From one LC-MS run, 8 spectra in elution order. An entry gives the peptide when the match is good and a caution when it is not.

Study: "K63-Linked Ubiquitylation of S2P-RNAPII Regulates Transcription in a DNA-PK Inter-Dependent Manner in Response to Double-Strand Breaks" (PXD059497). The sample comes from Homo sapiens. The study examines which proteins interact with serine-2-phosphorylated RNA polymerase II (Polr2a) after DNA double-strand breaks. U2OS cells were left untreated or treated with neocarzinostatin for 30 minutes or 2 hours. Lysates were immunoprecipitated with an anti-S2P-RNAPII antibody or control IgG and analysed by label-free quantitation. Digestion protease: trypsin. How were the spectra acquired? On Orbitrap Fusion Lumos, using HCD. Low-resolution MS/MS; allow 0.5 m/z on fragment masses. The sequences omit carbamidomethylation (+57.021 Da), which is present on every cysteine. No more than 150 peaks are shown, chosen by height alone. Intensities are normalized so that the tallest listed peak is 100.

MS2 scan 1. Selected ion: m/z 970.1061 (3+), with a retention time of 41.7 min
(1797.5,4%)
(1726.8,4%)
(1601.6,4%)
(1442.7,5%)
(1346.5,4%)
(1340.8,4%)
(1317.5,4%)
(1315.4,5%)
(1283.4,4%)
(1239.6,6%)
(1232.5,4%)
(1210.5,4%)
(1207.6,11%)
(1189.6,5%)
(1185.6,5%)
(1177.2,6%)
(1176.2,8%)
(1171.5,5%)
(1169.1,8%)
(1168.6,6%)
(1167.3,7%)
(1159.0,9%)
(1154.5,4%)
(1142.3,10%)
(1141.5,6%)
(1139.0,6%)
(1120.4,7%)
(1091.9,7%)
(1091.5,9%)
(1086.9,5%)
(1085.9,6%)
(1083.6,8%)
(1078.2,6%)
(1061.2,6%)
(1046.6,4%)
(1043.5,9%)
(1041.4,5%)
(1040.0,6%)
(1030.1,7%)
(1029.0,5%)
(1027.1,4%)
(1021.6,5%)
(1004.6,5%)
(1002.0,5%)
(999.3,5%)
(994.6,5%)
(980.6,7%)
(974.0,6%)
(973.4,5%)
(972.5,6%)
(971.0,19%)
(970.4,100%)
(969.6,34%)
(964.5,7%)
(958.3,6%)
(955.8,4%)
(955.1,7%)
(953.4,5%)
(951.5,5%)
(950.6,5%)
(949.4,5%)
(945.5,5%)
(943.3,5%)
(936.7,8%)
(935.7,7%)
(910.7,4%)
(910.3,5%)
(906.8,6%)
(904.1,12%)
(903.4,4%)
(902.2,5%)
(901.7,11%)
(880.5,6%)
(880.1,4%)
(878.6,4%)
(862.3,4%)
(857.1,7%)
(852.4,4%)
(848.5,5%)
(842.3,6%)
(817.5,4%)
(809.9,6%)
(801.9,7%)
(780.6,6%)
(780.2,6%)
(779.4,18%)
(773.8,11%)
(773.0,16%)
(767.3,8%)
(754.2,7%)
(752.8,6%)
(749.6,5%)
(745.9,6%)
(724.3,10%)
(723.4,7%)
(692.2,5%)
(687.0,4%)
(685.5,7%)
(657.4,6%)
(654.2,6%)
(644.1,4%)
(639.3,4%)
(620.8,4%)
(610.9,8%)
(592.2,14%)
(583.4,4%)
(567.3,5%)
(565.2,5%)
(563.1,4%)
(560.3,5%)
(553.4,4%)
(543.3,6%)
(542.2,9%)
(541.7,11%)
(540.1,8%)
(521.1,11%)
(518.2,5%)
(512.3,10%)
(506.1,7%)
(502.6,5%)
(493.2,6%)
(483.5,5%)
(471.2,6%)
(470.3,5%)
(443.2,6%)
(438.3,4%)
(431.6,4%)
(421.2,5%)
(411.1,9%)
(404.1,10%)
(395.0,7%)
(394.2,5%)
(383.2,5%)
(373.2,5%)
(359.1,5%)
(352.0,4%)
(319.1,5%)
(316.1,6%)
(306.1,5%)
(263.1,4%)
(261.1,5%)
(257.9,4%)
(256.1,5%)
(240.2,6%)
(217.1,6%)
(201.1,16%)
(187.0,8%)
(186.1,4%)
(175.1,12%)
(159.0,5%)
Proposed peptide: AEFEDQDDEARVQYEGFRPGMYVR with an M+1 precursor [less likely]
Assigned peaks: y19^3 773.0, b2 201.1, b5 592.2, y1 175.1, b19^2 1142.3, y19^2 1159.0, b13^2 767.3, y13^2 801.9, y7 878.6, b22^2 1317.5, y13 1601.6

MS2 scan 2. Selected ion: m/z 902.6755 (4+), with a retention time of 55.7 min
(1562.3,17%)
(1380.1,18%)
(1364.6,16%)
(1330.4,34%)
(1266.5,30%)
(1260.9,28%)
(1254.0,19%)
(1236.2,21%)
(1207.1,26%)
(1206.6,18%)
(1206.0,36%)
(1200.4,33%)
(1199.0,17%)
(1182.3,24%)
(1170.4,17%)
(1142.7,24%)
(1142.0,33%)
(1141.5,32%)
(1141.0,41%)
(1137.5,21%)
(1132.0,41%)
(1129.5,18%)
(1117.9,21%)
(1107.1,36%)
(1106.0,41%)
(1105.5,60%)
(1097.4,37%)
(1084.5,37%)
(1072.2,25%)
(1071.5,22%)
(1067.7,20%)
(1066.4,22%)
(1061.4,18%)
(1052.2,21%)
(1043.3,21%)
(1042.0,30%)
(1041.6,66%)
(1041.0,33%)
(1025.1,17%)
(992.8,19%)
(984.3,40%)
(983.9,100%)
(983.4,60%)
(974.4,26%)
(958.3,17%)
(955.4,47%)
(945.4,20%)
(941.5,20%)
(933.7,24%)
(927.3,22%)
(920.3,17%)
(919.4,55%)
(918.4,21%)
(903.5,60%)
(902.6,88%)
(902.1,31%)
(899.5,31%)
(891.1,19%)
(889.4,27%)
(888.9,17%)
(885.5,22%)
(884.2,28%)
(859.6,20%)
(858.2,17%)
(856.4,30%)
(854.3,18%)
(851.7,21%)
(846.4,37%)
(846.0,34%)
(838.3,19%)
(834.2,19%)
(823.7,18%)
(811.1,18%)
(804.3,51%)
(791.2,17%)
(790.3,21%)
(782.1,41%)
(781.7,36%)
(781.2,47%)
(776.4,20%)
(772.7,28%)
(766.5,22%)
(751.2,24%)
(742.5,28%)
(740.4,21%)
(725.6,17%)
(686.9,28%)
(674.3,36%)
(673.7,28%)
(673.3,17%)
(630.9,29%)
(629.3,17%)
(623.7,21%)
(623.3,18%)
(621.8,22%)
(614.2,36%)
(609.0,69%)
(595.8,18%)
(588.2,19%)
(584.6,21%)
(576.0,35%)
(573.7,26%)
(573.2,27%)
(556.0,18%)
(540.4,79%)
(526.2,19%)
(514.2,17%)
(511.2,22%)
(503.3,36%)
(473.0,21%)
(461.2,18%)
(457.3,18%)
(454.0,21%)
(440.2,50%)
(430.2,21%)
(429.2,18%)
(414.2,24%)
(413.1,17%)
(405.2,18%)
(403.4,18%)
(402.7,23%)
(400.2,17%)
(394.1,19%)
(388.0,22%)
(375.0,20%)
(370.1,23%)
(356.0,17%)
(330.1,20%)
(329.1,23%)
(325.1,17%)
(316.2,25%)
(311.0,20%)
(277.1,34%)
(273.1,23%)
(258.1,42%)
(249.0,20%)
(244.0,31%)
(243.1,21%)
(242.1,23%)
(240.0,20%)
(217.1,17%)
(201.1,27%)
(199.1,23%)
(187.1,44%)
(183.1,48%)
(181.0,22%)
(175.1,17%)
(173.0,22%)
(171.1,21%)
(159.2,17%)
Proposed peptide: IKGSSPGIQDTLEAEDGAFETDEAPEDRILSCR with an M+1 precursor [highly likely]
Share of listed intensity explained: 18% | Bonds covered: 16 of 32 | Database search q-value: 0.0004 | Protein match: WD repeat-containing protein 3 (WDR3, Q9UNX4) | Organism: Homo sapiens
Assigned peaks: y17^2 983.9, y10^2 609.0, y19^2 1105.5, y7 919.4, y6 804.3, y16^2 955.4, b22^2 1132.0, y20^2 1141.0, b11 1084.5, y21^2 1206.0, y14^2 846.0, y18^2 1041.0, b2 242.1, b11-18 1066.4, b18^2 885.5, b8 740.4, y7 13C 920.3, y1 175.1

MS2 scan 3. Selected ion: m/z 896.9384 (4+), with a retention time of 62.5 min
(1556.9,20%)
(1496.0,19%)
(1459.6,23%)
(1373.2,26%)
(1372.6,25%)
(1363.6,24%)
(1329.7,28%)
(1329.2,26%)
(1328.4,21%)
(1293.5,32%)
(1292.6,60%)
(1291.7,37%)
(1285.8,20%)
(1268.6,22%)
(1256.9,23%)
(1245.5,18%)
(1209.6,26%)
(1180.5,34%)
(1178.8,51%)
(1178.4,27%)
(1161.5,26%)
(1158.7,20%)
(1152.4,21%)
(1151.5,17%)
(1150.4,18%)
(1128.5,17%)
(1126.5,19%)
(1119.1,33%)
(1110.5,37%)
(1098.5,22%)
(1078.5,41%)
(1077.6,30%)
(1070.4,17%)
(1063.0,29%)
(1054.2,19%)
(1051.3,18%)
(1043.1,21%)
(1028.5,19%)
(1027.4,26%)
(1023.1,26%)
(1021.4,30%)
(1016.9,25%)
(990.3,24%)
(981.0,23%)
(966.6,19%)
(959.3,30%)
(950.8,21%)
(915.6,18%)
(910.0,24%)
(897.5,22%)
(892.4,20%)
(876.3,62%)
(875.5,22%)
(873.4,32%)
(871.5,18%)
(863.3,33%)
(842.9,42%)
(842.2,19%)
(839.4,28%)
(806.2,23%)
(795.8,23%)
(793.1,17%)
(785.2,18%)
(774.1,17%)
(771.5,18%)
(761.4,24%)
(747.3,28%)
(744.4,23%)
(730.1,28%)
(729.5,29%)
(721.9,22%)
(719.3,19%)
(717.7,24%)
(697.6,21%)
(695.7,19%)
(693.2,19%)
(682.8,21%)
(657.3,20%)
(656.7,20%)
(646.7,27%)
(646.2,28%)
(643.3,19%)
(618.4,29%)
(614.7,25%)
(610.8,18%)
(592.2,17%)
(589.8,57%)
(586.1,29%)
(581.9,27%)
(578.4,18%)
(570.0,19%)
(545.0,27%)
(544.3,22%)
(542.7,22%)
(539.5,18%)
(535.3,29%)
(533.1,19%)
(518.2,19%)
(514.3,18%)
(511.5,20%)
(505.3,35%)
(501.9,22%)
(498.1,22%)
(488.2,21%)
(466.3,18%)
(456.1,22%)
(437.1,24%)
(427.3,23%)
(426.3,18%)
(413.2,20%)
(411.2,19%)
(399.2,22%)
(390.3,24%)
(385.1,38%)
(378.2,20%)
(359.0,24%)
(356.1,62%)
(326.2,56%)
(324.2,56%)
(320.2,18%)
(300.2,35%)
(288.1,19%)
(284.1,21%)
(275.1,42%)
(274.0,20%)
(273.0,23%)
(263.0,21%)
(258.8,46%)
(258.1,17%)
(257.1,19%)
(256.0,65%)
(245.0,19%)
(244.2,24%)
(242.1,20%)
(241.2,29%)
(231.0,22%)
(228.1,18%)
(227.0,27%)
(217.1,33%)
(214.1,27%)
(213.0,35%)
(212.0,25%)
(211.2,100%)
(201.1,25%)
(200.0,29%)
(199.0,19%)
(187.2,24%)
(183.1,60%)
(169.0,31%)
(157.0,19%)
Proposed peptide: GSEEDPLLSPVETWKGGIDNPAITSDQELDDKK with an M+1 precursor [highly likely]
Share of listed intensity explained: 13% | Bonds covered: 12 of 32 | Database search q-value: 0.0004 | Protein match: Rho GTPase-activating protein 5 (ARHGAP5, Q13017) | Organism: Homo sapiens
Assigned peaks: b3-18 256.0, y10 1178.8, y2 275.1, b4-18 385.1, y11 1291.7, y4 505.3, b16^2 863.3, y9 1077.6, y5 618.4, b20^2 1063.0, y6 747.3, y3 390.3, y13 1459.6, y7 875.5, b5 518.2

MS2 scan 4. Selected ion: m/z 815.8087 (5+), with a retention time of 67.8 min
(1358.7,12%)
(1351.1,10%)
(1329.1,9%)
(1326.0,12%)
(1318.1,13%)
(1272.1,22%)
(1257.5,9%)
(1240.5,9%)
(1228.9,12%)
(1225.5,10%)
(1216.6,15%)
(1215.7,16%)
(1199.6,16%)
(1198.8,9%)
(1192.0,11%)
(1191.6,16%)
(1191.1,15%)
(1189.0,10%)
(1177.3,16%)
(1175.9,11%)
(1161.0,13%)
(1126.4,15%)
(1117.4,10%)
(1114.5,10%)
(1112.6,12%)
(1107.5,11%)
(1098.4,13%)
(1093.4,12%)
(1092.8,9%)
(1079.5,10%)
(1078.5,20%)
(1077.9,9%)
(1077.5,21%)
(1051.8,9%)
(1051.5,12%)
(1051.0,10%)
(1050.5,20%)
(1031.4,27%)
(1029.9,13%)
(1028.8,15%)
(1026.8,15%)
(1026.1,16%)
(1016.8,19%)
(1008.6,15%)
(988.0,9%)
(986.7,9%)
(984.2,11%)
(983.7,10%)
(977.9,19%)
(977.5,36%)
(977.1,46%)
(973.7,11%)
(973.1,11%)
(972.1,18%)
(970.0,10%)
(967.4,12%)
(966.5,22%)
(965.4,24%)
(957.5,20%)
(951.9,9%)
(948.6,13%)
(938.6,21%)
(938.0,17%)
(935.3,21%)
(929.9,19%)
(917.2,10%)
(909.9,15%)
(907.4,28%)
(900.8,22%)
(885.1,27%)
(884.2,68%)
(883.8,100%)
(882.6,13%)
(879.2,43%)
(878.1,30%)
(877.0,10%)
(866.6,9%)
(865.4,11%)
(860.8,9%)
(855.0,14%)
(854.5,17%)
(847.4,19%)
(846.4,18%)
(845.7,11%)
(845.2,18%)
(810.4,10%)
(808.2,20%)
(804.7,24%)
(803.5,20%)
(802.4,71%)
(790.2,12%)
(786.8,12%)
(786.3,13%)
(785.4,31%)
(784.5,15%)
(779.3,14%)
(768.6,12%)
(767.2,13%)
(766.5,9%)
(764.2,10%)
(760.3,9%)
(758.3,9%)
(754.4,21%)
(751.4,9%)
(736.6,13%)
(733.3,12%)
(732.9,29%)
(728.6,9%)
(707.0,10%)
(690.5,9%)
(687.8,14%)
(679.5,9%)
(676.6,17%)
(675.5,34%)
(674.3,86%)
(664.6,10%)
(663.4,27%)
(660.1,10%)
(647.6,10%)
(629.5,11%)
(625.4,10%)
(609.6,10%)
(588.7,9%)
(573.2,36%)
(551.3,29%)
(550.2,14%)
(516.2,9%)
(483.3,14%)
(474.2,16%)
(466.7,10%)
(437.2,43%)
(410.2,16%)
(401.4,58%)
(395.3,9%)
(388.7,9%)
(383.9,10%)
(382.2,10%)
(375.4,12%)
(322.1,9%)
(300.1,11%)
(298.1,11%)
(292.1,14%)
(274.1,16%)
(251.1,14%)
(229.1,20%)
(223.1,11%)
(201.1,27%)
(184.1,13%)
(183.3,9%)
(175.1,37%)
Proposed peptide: DIAHLEITALCPLRDVPSHSNHGDPLSYYQTGDIIR with an M+1 precursor [highly likely]
Share of listed intensity explained: 23% | Bonds covered: 14 of 35 | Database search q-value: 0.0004 | Protein match: Tetratricopeptide repeat protein 14 (TTC14, Q96N46) | Organism: Homo sapiens
Assigned peaks: b24^3 883.8, y6 674.3, y7 802.4, y3 401.4, b4 437.2, y1 175.1, y5 573.2, a2 or y3^2 201.1, y8 965.4, b10 1077.5, y7 13C 803.5, b2 229.1, y10 1215.7, y10 13C 1216.6, b5 550.2, b3 300.1, y4 516.2

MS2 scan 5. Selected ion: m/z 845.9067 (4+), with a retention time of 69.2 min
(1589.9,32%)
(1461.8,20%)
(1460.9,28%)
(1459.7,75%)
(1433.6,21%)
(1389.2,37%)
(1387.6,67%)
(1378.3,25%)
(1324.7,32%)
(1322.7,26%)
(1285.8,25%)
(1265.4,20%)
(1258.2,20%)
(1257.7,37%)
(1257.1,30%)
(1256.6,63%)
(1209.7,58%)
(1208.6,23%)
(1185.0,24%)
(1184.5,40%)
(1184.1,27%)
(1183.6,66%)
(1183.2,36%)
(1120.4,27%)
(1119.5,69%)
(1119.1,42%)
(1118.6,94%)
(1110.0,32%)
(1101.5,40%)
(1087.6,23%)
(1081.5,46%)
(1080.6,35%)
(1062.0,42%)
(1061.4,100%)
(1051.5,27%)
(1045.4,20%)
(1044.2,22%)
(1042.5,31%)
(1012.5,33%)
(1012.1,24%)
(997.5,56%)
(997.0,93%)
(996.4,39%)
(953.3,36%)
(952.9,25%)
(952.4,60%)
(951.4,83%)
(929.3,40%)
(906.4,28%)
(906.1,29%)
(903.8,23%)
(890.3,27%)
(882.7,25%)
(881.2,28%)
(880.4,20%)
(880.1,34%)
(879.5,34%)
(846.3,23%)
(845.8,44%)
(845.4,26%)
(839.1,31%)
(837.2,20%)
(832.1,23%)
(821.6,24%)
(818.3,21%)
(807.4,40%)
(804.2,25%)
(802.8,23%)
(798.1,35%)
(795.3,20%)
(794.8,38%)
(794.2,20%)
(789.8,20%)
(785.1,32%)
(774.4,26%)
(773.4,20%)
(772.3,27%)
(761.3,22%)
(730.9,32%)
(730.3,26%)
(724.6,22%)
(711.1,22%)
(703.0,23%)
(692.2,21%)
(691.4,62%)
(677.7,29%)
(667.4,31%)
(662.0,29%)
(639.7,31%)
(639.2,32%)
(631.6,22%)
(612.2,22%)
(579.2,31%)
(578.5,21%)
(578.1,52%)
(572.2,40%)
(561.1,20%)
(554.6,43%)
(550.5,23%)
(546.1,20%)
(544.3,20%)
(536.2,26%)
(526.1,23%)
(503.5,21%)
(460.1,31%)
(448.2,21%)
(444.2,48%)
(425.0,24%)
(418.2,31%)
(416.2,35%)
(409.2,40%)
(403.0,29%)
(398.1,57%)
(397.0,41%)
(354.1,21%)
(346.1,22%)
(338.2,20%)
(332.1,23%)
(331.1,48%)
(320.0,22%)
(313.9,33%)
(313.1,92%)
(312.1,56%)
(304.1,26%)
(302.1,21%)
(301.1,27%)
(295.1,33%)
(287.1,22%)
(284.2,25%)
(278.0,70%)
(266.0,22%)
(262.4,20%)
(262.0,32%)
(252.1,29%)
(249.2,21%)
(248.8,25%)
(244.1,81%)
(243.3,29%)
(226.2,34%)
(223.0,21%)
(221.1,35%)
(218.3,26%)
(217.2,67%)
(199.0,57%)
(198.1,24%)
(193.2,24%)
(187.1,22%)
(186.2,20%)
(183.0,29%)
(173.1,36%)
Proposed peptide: GGESIYGGFFEDESFAVKHNKEFLLSMANR with an M+1 precursor [almost certain]
Share of listed intensity explained: 25% | Bonds covered: 18 of 29 | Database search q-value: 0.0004 | Protein match: Peptidyl-prolyl cis-trans isomerase G (PPIG, Q13427) | Organism: Homo sapiens
Assigned peaks: y18^2 1061.4, y19^2 1118.6, y17^2 997.0, b4-18 313.1, y8 951.4, b3 244.1, y12 1459.7, y24^2 1387.6, y21^2 1256.6, y6 691.4, y8 13C 952.4, y5 578.1, b4 331.1, b5 444.2, y20^2 1183.2, y9 1080.6, y15^2 879.5, y11^2 662.0, y11 1322.7, y16^2 952.9, b15-18^2 802.8, y10 1208.6, y6^2 346.1

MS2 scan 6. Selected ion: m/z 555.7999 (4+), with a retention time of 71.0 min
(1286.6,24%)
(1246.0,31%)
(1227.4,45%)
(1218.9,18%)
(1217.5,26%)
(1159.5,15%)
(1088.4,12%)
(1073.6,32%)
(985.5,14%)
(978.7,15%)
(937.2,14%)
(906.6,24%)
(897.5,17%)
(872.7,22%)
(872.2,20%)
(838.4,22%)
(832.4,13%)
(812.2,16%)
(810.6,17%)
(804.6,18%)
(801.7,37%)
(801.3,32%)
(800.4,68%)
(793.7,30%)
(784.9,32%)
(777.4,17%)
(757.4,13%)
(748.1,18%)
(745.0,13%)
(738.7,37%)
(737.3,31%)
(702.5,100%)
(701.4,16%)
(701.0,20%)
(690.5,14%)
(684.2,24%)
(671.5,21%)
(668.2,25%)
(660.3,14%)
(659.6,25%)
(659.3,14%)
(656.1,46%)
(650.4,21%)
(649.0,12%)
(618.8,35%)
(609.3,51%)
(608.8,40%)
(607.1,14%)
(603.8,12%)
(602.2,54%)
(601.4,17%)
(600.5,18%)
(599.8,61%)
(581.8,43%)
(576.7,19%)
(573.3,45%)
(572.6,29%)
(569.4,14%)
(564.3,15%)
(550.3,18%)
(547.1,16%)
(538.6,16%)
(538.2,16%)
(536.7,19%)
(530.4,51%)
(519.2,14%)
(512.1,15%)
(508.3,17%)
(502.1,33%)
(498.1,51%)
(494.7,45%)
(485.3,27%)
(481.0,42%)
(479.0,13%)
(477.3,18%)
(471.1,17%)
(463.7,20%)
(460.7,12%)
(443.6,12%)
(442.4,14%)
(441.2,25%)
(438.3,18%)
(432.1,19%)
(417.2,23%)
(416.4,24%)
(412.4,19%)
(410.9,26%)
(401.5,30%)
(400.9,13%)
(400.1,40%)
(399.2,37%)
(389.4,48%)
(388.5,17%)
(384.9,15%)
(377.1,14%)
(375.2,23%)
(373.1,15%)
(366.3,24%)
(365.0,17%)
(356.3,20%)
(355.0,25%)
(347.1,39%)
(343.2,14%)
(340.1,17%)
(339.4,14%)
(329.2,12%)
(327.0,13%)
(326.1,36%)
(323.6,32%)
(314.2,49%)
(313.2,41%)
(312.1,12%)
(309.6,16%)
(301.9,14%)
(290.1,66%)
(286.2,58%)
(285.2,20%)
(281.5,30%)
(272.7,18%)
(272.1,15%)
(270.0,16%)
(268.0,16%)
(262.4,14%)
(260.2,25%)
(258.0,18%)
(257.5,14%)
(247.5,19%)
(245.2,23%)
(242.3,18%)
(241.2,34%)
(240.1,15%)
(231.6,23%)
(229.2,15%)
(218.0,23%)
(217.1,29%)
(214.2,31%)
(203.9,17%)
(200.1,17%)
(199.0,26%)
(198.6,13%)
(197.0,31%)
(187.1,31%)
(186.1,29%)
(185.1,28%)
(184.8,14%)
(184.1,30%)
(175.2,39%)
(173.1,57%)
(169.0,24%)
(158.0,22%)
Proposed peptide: TALMLACEIGSSNAVEALIKK with an M+1 precursor [almost certain]
Share of listed intensity explained: 10% | Bonds covered: 6 of 20 | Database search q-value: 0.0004 | Protein match: Ankycorbin (RAI14, Q9P0K7) | Organism: Homo sapiens
Assigned peaks: y7 800.4, b3 286.2, b2 173.1, b5 530.4, y12^2 608.8, y7 13C 801.3, b4 417.2, y6 or b14-18^2 701.4, y9 or b9-18 985.5

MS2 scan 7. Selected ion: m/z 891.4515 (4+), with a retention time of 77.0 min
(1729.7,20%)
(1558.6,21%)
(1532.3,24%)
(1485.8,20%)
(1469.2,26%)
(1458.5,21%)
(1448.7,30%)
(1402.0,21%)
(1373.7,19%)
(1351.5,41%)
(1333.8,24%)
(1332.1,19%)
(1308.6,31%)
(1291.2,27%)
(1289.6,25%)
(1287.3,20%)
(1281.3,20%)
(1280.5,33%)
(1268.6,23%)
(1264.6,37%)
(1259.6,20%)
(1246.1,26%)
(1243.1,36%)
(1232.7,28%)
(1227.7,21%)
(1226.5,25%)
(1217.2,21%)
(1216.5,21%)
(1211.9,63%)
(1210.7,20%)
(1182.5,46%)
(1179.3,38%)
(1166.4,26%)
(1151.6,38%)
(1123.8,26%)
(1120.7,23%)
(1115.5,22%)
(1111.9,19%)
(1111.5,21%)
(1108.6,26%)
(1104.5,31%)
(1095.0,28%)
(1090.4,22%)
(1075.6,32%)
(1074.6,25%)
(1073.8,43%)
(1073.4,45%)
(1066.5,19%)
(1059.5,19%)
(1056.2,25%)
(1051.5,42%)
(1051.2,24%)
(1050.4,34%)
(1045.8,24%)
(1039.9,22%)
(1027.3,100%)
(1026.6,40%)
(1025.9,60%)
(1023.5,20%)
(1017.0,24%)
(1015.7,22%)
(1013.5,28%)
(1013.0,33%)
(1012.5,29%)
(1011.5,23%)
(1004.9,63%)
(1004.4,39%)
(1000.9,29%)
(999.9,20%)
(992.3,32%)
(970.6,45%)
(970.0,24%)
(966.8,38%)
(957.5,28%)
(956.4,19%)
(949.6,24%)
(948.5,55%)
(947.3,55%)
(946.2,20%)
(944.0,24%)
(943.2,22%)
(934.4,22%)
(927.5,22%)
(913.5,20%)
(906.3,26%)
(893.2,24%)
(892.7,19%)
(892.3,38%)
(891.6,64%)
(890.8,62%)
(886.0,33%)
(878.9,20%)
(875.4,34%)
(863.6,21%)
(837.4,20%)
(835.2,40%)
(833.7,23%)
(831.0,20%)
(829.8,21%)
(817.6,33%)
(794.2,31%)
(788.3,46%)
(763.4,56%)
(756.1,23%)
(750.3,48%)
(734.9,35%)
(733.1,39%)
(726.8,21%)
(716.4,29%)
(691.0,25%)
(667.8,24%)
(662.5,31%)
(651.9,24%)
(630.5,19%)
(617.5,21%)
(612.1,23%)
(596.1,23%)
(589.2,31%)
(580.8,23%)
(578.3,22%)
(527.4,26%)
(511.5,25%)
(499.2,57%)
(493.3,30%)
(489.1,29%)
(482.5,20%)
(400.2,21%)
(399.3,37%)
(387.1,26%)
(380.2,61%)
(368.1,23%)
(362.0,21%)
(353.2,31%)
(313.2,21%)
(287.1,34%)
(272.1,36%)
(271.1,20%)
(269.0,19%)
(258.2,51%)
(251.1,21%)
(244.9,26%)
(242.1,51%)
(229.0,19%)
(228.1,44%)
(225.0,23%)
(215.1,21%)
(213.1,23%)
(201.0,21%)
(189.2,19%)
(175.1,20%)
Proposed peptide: EIHLNGCSLEMLSRPSLLITDSFNATYVQPR with an M+1 precursor [highly likely]
Share of listed intensity explained: 14% | Bonds covered: 13 of 30 | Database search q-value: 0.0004 | Protein match: Cleavage and polyadenylation specificity factor subunit 2 (CPSF2, Q9P2I0) | Organism: Homo sapiens
Assigned peaks: b3 380.2, b18^2 1025.9, y4 499.2, y6 763.4, y8 948.5, y10 1182.5, y25^3 966.8, y2 272.1, b21^3 794.2, y5 662.5, b4 493.3, b17^2 970.0, y8 13C 949.6, b27^2 1532.3, y3 400.2, a2 215.1, y1 175.1

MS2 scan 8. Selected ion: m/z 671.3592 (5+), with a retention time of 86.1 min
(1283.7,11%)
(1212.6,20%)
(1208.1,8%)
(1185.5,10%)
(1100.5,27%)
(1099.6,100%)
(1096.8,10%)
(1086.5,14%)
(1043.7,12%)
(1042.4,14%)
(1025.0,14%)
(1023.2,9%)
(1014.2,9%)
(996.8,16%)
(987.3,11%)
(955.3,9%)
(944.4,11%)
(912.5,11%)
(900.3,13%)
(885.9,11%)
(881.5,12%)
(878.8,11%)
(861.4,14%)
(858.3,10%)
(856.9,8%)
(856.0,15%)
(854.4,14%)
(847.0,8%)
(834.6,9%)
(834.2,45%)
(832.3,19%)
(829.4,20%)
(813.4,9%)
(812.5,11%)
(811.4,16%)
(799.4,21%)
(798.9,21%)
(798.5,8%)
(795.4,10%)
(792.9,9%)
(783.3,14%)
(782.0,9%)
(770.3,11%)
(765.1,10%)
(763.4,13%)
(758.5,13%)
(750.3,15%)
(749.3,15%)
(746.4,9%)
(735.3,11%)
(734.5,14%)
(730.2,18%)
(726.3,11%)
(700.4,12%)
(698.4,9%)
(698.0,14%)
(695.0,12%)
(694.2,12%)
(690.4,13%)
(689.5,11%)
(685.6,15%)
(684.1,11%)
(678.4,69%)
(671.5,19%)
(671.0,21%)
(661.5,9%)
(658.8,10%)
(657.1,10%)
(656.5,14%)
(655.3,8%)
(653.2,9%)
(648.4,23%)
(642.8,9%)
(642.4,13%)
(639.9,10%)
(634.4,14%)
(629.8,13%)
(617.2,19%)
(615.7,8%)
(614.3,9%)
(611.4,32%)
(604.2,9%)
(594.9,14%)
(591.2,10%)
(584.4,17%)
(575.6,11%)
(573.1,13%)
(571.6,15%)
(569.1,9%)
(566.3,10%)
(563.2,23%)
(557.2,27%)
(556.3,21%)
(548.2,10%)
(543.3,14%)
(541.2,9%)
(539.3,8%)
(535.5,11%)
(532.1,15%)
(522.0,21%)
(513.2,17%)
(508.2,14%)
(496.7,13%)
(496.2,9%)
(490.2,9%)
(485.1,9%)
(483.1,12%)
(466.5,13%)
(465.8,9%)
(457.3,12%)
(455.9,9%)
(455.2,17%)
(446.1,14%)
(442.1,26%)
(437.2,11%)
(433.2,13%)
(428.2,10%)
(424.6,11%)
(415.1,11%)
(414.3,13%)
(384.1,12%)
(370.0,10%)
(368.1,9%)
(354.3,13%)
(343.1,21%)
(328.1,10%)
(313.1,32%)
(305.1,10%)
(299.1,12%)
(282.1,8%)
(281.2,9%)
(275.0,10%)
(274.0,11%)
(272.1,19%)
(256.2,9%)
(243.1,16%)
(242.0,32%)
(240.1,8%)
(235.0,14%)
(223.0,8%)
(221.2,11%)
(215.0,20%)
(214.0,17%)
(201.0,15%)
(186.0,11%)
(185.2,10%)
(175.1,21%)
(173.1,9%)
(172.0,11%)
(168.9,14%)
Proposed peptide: AAEAVAAAVGTGATTAAVMAAAGIAAIGPAKELEAER with an M+1 precursor [almost certain]
Share of listed intensity explained: 19% | Bonds covered: 15 of 36 | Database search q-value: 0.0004 | Protein match: Microtubule-associated protein 1B (MAP1B, P46821) | Organism: Homo sapiens
Assigned peaks: y10 1099.6, y17^2 or b20-18^2 834.2, y10 13C 1100.5, b5 442.1, y1 175.1, b4 343.1, y11 1212.6, y5 617.2, b3 272.1, b7 584.4, b6 513.2, b10 811.4, y9 1042.4, y12 1283.7, b11 912.5, b10 13C 812.5, y6 746.4, b8 655.3